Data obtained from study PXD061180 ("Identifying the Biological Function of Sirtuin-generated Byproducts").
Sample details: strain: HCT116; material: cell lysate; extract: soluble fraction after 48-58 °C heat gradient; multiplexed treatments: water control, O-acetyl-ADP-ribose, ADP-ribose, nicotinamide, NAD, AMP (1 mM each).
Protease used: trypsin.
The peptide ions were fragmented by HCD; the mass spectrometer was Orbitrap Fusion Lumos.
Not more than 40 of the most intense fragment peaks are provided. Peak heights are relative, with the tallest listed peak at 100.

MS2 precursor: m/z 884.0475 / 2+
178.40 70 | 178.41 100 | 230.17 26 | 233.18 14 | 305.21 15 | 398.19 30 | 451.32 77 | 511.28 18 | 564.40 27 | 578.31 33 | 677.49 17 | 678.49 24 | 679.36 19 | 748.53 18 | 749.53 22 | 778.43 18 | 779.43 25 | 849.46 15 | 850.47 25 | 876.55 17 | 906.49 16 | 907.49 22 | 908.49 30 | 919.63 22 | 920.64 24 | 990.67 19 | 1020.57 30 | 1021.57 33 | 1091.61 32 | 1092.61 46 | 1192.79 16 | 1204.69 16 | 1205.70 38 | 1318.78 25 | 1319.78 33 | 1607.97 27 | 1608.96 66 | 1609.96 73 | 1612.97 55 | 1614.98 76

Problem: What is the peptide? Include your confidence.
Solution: (tmtpro)-GTDTVAGLALIK(tmtpro)
Confidence in the match: firm, 99%

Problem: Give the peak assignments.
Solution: whole tag (305.21), y1 (451.32), y2 (564.40), b3 (578.31), y3 (677.49), b4 (679.36), y4 (748.53), b5 (778.43), b6 (849.46), b7 (906.49)

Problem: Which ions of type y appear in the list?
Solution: y1, y2, y3 and y4.

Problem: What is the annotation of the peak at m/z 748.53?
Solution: Assignment for m/z 748.53: y4, i.e. the last 4 residues (ALIK), charge 1+.